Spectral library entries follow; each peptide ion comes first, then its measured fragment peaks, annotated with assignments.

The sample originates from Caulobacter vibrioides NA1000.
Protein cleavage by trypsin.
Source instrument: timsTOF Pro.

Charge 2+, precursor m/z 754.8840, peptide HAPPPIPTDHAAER
288.143 2 b(3)-H2O
302.133 2
345.148 1
403.188 3
403.207 2 b(4)
405.248 3 internal-PPPI
423.175 1
440.181 2
445.181 2
445.238 3
446.234 2 y(4)
448.716 2 y(8)^2
449.106 1
507.102 2
514.697 2
518.729 2
553.780 2 y(10)^2
560.684 2
571.262 3
578.338 1
583.289 4 y(5)
593.605 2
602.304 4 y(11)^2
603.297 4 b(12)^2
609.634 2
621.318 1 internal-PPIPTD
622.550 1
628.581 2
629.217 2
638.802 2
639.987 3
641.827 2 y(12)-H2O^2
642.160 1
644.212 1
646.791 2
650.836 39 y(12)^2
651.356 4
652.846 7
658.823 2 b(13)-H2O^2
672.830 2
674.980 2
678.576 2
682.310 2
686.353 2 y(13)^2
686.843 2
698.311 1 y(6)
699.312 2
706.861 1
713.786 2
719.378 1
726.786 2
745.875 4 prec-H2O^2
750.684 3
751.028 3
896.418 6 y(8)
1003.513 2
1036.521 2
1106.561 3 y(10)
1159.546 1
1188.759 1
1300.656 2
1300.664 100 y(12)
1302.607 1
1508.754 62 prec
Reliability: 99%

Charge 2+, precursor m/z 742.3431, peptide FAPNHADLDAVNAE
219.112 5 b(2)
285.154 4 internal-AVN
302.133 4
315.126 4 y(3)-H2O
333.137 17 y(3)
382.182 4
397.160 4
415.232 4
432.216 10
468.711 4
517.740 20 b(10)-H2O^2
524.243 16
526.743 54 b(10)^2
540.758 7
559.761 16
562.281 13
562.664 9
567.271 11 b(5)
585.280 4
592.776 6
601.776 6
614.292 4
633.292 16 b(12)^2
633.798 23 b(12)^2+i
638.308 15 b(6)
648.316 8
660.821 8
668.774 4
684.848 4
690.306 4
693.807 8
698.311 4
733.337 5 prec-H2O^2
733.831 8 prec-NH3^2
734.339 12
753.327 14 b(7)
763.331 12
834.365 6
834.368 11
866.412 6 b(8)
866.440 4
905.398 5
933.427 4
981.436 19
981.441 8 b(9)
1024.489 14
1030.471 15
1052.474 52 b(10)
1097.473 4
1123.538 9
1151.547 100 b(11)
1219.549 7
1235.549 8
1237.591 9 a(12)
1247.581 15 b(12)-H2O
1249.543 21
1265.585 18 b(12)
1266.588 59
1290.602 10
1336.622 58 b(13)
1482.688 14
1483.644 16
1483.661 22
1484.708 11
Reliability: 99%

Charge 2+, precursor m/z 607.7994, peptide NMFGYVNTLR
215.139 9 internal-TL
218.092 4 a(2)
221.091 5 internal-GY
226.087 6
244.124 5
284.096 4
291.132 6
318.167 4
322.184 15
323.132 7
359.098 5
375.147 5 b(3)-H2O
377.183 6 internal-YVN
393.153 8 b(3)
394.734 8
423.214 4
427.293 4
430.267 4
450.177 11 b(4)
450.190 4
473.196 6
491.221 4
493.262 8
503.291 16 y(4)
510.191 5
524.276 4
526.315 5
546.759 6
555.771 6
556.787 7
573.220 5
585.332 5 y(5)-NH3
586.390 4
590.269 7
590.278 11
594.321 9
598.744 6
599.345 6
602.361 26 y(5)
610.964 6
612.315 4
612.331 6
648.302 6
670.310 4
687.308 4
688.300 10
688.369 7
707.408 6
713.355 6
748.427 7
765.422 21 y(6)
768.465 4
788.372 5
789.355 5
807.465 13
822.414 10
822.443 100 y(7)
822.473 7
873.474 7
926.497 6
946.466 4
969.517 77 y(8)
970.576 4
1110.525 12
Reliability: 99%